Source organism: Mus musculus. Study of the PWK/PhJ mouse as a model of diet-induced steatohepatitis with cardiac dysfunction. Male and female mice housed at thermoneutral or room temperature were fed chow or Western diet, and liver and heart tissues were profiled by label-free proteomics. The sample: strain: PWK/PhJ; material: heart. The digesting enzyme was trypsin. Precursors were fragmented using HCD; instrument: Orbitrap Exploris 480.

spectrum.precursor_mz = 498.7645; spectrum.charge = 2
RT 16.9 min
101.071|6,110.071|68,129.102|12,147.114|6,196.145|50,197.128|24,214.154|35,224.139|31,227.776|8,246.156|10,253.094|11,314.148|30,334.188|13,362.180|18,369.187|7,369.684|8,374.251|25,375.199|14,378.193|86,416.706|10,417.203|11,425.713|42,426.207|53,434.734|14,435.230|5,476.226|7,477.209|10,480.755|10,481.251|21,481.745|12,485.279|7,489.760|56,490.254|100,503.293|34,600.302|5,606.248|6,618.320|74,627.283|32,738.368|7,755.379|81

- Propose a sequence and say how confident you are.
  QLHDEARK, 0.99

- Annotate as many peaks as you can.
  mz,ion
101.071,a1
110.071,H immonium
129.102,y1-18
147.114,y1
214.154,a2
224.139,b2-18
253.094,int(HD)
362.180,b3-17
369.187,y6-18^2
369.684,y6-17^2
374.251,y3
378.193,y6^2
416.706,b7-18^2
417.203,b7-17^2
425.713,b7^2
434.734,y7^2
476.226,b4-18
477.209,b4-17
485.279,y4-18
489.760,parent-18^2
490.254,parent-17^2
503.293,y4
606.248,b5-17
618.320,y5
755.379,y6

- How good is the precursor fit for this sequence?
  Error -0.4 ppm vs. calculated m/z 498.7647.

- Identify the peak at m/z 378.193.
  The ion y6^2 gives the peak at m/z 378.193; it corresponds to the last 6 residues (HDEARK), charge 2+.

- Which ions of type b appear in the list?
  b7.